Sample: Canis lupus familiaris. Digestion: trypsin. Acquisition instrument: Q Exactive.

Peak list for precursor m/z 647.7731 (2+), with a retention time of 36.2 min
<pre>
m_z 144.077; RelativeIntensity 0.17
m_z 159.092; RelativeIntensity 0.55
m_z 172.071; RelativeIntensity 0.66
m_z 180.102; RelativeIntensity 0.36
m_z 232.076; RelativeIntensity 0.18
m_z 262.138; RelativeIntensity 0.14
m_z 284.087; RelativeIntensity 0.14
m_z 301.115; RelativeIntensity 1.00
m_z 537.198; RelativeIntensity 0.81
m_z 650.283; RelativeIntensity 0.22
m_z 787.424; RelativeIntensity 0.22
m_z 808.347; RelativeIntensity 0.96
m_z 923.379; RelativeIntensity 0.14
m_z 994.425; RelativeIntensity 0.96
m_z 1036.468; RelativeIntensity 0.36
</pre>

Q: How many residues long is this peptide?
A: It has 11 residues.

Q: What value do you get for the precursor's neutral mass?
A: Evaluating 2 × (m/z − 1.00728) gives 1293.532 Da.

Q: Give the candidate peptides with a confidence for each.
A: NGEWGTIC(+57.02)DDK [99%]

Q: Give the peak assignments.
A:
| m/z | ion |
|---|---|
| 262.138 | y(2) |
| 537.198 | y(4) |
| 650.283 | y(5) |
| 808.347 | y(7) |
| 994.425 | y(8) |
| 172.071 | b(2) |
| 301.115 | b(3) |
| 284.087 | b(3)-NH3 |
| 144.077 | a(2) |
| 159.092 | imm(W) |